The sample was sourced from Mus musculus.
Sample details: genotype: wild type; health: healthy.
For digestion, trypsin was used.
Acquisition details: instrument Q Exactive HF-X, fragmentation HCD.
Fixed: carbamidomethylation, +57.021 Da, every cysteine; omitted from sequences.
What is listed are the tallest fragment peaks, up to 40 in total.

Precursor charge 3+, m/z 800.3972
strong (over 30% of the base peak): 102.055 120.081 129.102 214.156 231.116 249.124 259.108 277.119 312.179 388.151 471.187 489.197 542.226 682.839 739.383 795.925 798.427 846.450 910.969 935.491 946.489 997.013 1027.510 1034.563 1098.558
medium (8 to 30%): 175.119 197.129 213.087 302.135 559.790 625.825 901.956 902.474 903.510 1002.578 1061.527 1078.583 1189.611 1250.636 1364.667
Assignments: y1 (175.119) | y2 (312.179) | y6 (798.427) | y7 (935.491) | y8 (1034.563) | y10 (1250.636) | y10++ (625.825) | y11 (1364.667) | y11++ (682.839) | y12++ (739.383) | y13++ (795.925) | y14++ (846.450) | y15++ (910.969) | y16++ (946.489) | y17++ (997.013) | y18++ (1061.527) | b2 (277.119) | y15-H2O++ (901.956) | b2-H2O (259.108) | b3-H2O (388.151) | b4-H2O (489.197) | a1 (102.055) | a2 (249.124) | int. ETA (302.135) | imm(F) (120.081)
Best hit: EFETAETLLNSEVHMLLEHR with an M+1 precursor
Match confidence: high, 90%
Modified residues: none; Chemical formula: C104H164N28O35S; Calculated monoisotopic mass: 2397.1635 Da; Matched intensity: 68%; Measured neutral mass: 2398.170 Da (M+1 peak); Stretches of unproven order: E1-F2, S11-E12, M15-E18